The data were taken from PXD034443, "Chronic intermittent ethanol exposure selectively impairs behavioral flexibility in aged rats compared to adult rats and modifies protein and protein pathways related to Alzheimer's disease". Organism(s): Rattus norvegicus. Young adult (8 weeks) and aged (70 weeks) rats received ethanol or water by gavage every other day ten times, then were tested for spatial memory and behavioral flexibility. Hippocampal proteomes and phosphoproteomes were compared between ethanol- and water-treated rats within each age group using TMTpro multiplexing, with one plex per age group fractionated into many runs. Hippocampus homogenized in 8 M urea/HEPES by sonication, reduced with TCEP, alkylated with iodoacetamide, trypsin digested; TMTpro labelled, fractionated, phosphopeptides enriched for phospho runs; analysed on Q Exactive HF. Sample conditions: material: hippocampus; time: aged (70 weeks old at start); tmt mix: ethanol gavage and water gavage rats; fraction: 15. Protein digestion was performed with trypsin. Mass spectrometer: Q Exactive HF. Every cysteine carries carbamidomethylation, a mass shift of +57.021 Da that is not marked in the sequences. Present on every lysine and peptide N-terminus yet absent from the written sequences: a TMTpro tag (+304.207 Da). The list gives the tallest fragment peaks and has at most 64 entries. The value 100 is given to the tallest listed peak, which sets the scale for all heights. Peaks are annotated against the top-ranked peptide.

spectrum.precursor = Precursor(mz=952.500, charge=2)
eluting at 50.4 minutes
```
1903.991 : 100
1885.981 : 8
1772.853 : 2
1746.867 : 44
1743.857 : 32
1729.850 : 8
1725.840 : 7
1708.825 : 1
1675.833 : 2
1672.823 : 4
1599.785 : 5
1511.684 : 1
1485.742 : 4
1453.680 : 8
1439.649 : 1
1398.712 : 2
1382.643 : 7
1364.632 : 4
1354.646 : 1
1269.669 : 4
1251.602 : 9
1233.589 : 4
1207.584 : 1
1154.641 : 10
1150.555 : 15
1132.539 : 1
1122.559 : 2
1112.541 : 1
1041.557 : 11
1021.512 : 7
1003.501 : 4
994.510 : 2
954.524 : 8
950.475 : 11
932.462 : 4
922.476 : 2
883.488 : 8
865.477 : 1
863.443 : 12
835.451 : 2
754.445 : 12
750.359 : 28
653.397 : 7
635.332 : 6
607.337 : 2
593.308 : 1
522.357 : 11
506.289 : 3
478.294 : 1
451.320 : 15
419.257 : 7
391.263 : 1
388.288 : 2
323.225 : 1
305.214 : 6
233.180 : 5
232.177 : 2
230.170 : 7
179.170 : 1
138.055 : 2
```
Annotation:
451.320: y1 +K
522.357: y2 +A
653.397: y3 +M
754.445: y4 +T
883.488: y5 +E
954.524: y6 +A
1041.557: y7 +S
1154.641: y8 +L
1269.669: y9 +D
1398.712: y10 +E
1485.742: y11 +S
419.257: b1 +N
506.289: b2 +S
635.332: b3 +E
750.359: b4 +D
863.443: b5 +L
950.475: b6 +S
1021.512: b7 +A
1150.555: b8 +E
1251.602: b9 +T
1382.643: b10 +M
1453.680: b11 +A
865.477: y5-H2O
932.462: b6-H2O
1003.501: b7-H2O
1132.539: b8-H2O
1233.589: b9-H2O
1364.632: b10-H2O
391.263: a1
478.294: a2
607.337: a3
835.451: a5
922.476: a6
1122.559: a8
1354.646: a10
1903.991: parent
305.214: whole tag
Shortlist: {"NSEDLSAETMAK": "very strong"}
PTMs: only the fixed ones
Calculated monoisotopic mass: 1902.9854 Da
Organism: Rattus norvegicus
Observed mass: 1902.985 Da